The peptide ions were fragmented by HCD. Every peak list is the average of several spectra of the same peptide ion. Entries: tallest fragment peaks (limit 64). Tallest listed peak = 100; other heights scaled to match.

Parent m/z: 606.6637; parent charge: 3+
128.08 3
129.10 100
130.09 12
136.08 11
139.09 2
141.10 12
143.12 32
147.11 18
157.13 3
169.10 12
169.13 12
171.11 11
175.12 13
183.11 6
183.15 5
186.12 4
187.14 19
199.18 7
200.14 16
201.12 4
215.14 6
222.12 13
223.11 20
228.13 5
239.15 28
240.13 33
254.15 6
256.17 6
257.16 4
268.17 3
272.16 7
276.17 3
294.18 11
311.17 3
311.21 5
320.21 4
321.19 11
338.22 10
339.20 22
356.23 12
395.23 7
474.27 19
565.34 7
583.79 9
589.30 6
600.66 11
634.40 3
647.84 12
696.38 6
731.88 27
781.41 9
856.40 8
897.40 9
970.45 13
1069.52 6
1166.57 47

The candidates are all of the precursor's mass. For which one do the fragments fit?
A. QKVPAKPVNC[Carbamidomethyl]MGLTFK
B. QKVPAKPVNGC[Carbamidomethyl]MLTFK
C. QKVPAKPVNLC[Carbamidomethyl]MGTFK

A: QKVPAKPVNC[Carbamidomethyl]MGLTFK.

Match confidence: high, 99%
Interpreted peaks:
| m/z | ion |
|---|---|
| 129.10 | y1-H2O |
| 130.09 | y1-NH3 |
| 141.10 | int(PA-CO) |
| 143.12 | int(GL-CO) |
| 147.11 | y1 |
| 169.10 | int(PA) |
| 171.11 | int(GL) |
| 187.14 | int(LT-CO) |
| 200.14 | int(AK) |
| 215.14 | int(LT) |
| 239.15 | b2-H2O |
| 240.13 | b2-NH3 |
| 254.15 | b5-NH3++ |
| 257.16 | b2 |
| 268.17 | int(VPA) |
| 272.16 | int(GLT) |
| 276.17 | y2-H2O |
| 294.18 | y2 |
| 311.17 | int(PVN) |
| 338.22 | b3-H2O |
| 339.20 | b3-NH3 |
| 356.23 | b3 |
| 395.23 | y3 |
| 565.34 | y5 |
| 583.79 | y10++ |
| 600.66 | prec-H2O+++ |
| 634.40 | b6-H2O |
| 647.84 | y11++ |
| 696.38 | y6 |
| 731.88 | y13++ |
| 781.41 | y14++ |
| 856.40 | y7 |
| 970.45 | y8 |
| 1069.52 | y9 |
| 1166.57 | y10 |